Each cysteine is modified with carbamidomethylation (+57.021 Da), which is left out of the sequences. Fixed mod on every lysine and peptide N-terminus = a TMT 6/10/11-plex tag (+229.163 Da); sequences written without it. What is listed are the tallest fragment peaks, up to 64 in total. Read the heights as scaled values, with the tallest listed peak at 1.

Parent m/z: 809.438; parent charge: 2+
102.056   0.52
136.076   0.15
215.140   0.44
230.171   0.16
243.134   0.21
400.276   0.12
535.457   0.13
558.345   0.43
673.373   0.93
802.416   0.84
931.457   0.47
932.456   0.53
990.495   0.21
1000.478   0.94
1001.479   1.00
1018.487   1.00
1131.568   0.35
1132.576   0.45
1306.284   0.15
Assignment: GLGTDEESLIEIL (0.98)
Molecular formula: C68[13C]4H121N14[15N]O26; Calculated mass: 1616.8712 Da; Matched intensity: 95%; Bond coverage: 7 of 12; Protein's organism: Danio rerio; Observed mass: 1616.861 Da; Peptide ends: one end was not made by the enzyme
Labelled peaks:
| m/z | ion |
|---|---|
| 1018.487 | b8 |
| 1001.479 | b8-H2O 13C |
| 1000.478 | b8-H2O |
| 673.373 | b5 |
| 802.416 | b6 |
| 932.456 | b7 13C |
| 102.056 | imm(E) |
| 931.457 | b7 |
| 1132.576 | b9 13C |
| 215.140 | internal IE-CO |
| 558.345 | b4 |
| 1131.568 | b9 |
| 243.134 | internal IE |
| 990.495 | a8 |
| 230.171 | tag ion |
| 400.276 | b2 |

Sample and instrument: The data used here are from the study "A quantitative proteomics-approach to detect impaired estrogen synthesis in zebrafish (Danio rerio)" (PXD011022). This one is from Danio rerio. Sample details: material: liver; time: 21 days exposure. Protein cleavage by trypsin. Acquisition was done on Q Exactive.